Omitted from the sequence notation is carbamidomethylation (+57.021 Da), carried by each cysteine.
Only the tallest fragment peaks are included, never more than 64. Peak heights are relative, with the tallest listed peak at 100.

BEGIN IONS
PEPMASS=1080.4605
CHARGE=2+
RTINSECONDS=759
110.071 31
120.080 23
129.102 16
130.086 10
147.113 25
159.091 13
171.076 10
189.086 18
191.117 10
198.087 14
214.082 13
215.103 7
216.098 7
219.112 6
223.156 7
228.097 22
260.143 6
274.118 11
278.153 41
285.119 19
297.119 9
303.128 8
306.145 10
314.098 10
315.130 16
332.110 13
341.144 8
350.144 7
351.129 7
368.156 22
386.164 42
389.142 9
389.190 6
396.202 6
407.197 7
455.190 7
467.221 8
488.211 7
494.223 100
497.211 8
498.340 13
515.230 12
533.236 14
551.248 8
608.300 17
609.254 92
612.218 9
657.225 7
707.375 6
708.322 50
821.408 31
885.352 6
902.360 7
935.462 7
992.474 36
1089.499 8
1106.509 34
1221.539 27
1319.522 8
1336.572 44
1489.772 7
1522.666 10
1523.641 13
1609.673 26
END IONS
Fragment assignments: {"120.080": "imm(F)", "129.102": "y1-H2O", "130.086": "y1-NH3", "147.113": "y1", "159.091": "imm(W)", "171.076": "b2-H2O", "189.086": "b2", "191.117": "internal-AF-CO", "198.087": "internal-GSA-H2O", "215.103": "internal-VD", "216.098": "internal-GSA", "219.112": "internal-AF", "228.097": "b3-H2O", "260.143": "y2-H2O", "274.118": "internal-SW", "278.153": "y2", "303.128": "internal-SGSA", "306.145": "internal-SAF", "314.098": "internal-DSE-H2O", "315.130": "b4-H2O", "332.110": "internal-DSE", "386.164": "b5-H2O", "389.190": "y3-H2O", "407.197": "y3", "494.223": "y4", "533.236": "b6-H2O", "551.248": "b6", "609.254": "y5", "708.322": "y6", "821.408": "y7", "935.462": "y8", "992.474": "y9", "1089.499": "y10-NH3", "1106.509": "y10", "1221.539": "y11", "1319.522": "y12-NH3", "1336.572": "y12", "1522.666": "y13", "1609.673": "y14"}
Best hit: TSGSAFSWDDNGNLVDSEMK
Conf.: 99%
PTMs: none | Elemental formula: C90H134N24O36S | Precursor mass error: -2.3 ppm | Matched intensity: 76% | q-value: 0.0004 | Neutral mass: 2158.906 Da | Stretches of unproven order: T1-S2, G3-F6

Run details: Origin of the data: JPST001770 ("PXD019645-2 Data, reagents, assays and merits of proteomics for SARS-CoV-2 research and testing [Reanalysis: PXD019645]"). The peptides come from proteins digested with trypsin. Mass spectrometer used: Orbitrap Fusion Lumos.